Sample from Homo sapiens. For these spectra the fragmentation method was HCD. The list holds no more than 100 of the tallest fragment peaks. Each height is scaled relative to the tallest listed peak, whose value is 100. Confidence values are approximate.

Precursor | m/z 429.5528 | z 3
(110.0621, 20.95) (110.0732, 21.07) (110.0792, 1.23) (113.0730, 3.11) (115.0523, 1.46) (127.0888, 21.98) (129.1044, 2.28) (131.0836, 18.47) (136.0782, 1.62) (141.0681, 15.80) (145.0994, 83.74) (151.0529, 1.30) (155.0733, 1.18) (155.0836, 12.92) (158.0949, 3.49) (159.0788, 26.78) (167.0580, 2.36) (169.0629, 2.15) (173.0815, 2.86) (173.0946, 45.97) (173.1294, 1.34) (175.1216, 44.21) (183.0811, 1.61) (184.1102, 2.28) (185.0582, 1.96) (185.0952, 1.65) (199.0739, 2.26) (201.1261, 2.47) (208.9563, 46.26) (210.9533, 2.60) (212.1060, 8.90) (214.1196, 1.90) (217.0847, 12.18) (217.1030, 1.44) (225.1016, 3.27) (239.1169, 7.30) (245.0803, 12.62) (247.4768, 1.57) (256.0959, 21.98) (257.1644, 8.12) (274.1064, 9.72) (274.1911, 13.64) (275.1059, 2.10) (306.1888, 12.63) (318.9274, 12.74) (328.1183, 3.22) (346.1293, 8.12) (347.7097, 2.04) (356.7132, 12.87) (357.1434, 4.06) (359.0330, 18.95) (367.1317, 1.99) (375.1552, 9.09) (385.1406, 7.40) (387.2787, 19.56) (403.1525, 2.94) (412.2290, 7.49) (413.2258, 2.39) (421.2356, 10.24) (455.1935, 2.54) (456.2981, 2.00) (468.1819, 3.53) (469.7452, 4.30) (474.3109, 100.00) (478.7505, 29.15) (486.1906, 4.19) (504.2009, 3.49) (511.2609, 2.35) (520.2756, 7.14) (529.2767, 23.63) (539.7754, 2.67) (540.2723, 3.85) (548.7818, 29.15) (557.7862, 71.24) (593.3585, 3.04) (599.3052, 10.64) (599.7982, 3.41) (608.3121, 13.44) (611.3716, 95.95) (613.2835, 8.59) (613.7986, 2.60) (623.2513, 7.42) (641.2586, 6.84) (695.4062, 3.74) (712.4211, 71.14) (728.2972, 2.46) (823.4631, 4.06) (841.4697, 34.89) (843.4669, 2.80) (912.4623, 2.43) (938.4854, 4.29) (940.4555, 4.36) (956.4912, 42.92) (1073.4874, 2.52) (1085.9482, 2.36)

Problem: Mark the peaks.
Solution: imm H at 110.0732; internal TG-CO at 131.0836; internal TG-H2O at 141.0681; a2 at 145.0994; b2-H2O at 155.0836; y1-NH3 at 158.0949; internal TG at 159.0788; b2 at 173.0946; internal SL-CO at 173.1294; y1 at 175.1216; internal TD-H2O at 199.0739; internal SL at 201.1261; b3-H2O at 212.1060; internal TD at 217.0847; internal HS at 225.1016; internal TH at 239.1169; internal DE at 245.0803; internal GTD-H2O at 256.0959; y2-NH3 at 257.1644; internal GTD at 274.1064; y2 at 274.1911; y5++ at 306.1888; internal TDE-H2O at 328.1183; internal TDE at 346.1293; y6-H2O++ at 347.7097; y6++ at 356.7132; internal TGTD at 375.1552; y3 at 387.2787; internal GTDE at 403.1525; y7-H2O++ at 412.2290; y7++ at 421.2356; internal ETHS at 455.1935; y4-H2O at 456.2981; y8-H2O++ at 469.7452; y4 at 474.3109; y8++ at 478.7505; y9++ at 529.2767; y10-H2O++ at 548.7818; y10++ at 557.7862; y5-H2O at 593.3585; y11-H2O++ at 599.3052; y11-NH3++ at 599.7982; y11++ at 608.3121; y5 at 611.3716; y6 at 712.4211; y7 at 841.4697; y8-H2O at 938.4854; y8 at 956.4912

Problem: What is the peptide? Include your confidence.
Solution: ATGTDETHSLVR
Match confidence: high
Other contenders: none